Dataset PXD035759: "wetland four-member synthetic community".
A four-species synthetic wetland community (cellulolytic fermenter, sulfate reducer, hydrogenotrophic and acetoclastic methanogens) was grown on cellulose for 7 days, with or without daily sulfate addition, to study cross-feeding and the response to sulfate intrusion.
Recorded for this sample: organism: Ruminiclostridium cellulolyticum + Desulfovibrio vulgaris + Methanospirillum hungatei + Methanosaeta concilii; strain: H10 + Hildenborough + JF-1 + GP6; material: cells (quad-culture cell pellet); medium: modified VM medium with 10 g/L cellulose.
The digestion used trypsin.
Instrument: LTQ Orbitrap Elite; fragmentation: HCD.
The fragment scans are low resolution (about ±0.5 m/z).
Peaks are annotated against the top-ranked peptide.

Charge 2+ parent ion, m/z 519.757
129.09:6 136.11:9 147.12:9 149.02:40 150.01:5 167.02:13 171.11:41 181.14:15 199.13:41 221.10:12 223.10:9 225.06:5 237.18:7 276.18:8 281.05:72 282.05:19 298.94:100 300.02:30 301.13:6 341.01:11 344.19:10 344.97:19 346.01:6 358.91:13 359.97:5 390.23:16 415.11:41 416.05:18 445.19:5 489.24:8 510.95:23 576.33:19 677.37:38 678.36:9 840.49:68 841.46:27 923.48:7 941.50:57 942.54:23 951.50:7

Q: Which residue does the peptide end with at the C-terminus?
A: K, that is, lysine.

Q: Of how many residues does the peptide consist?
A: Number of residues: 9.

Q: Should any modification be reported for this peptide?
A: No, none to report.

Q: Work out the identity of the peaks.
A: 147.12 is y(1) +K, 276.18 is y(2) +E, 390.23 is y(3) +N, 489.24 is y(4) +V, 576.33 is y(5) +S, 677.37 is y(6) +T, 840.49 is y(7) +Y, 941.50 is y(8) +T, 199.13 is b(2) +PT, 129.09 is y(1)-H2O, 923.48 is y(8)-H2O, 181.14 is b(2)-H2O, 344.19 is b(3)-H2O, 445.19 is b(4)-H2O, 171.11 is a(2), 510.95 is precursor-H2O++, 136.11 is immonium Y, 678.36 is y(6) 13C, 841.46 is y(7) 13C, 942.54 is y(8) 13C

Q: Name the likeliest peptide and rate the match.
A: PTYTSVNEK
Probability: 99%

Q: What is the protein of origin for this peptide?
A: M18 family aminopeptidase (Ccel_1926, B8I3D1, Ruminiclostridium cellulolyticum), residues 359 to 367.

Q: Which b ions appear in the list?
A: b2.

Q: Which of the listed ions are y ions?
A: y1, y2, y3, y4, y5, y6, y7 and y8.